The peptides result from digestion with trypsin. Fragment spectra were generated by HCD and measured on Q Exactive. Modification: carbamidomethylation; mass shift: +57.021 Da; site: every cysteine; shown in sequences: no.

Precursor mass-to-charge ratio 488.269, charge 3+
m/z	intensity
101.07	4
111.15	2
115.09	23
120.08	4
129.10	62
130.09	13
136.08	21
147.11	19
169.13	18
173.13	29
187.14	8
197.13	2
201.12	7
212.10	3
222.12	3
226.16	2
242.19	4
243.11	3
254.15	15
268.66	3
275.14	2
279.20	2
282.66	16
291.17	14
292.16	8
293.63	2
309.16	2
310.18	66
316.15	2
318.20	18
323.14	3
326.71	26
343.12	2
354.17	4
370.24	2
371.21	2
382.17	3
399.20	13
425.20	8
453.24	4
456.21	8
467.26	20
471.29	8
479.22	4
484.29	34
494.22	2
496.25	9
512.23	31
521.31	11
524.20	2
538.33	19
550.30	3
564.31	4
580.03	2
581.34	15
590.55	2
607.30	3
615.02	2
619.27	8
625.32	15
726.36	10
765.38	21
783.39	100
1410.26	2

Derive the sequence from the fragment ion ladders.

Precursor m/z 488.269, charge 3+, neutral mass 1461.785 Da.

The y ladder begins at 19.018 (water plus a proton) and is read from the C-terminus:
y1 147.11: +128.09 = K
y2 310.18: +163.07 = Y
y3 425.20: +115.02 = D
y4 512.23: +87.03 = S
y5 625.32: +113.09 = L/I
y6 726.36: +101.04 = T
y7 783.39: +57.03 = G
Gap from the last y ion to MH+: 679.40 = a gap, left open

b ladder, starting at 1.007 for a proton, read from the N-terminus:
b2 242.19: +241.18 = maybe K + L/I; order not shown
b3 370.24: +128.05 = Q
b4 484.29: +114.05 = N
b5 581.34: +97.05 = P

Across the two ladders, b 581.34 to the complement of y 783.39: 99.07 = V

So far the sequence reads <gap 241.18>QNPVGTLSDYK, with masses in place of the unread parts. L stands for leucine or isoleucine, which have the same mass.

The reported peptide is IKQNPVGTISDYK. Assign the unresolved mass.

241.18: IK, 241.179 by calculation
Calculated mass 1461.783 Da; observed 1461.785 Da.

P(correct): 99%
Peak annotations: 101.07: immonium Q; 129.10: y1-H2O; 130.09: y1-NH3; 136.08: immonium Y; 147.11: y1; 169.13: int PV-CO; 173.13: int IS-CO; 197.13: int PV; 201.12: int IS; 212.10: int NP; 242.19: b2; 243.11: int QN; 254.15: int PVG; 282.66: b5-NH3^2; 291.17: b5^2; 292.16: y2-H2O; 310.18: y2; 316.15: int ISD; 370.24: b3; 371.21: int KQN; 425.20: y3; 467.26: b4-NH3; 484.29: b4; 494.22: y4-H2O; 512.23: y4; 564.31: b5-NH3; 581.34: b5; 625.32: y5; 726.36: y6; 765.38: y7-H2O; 783.39: y7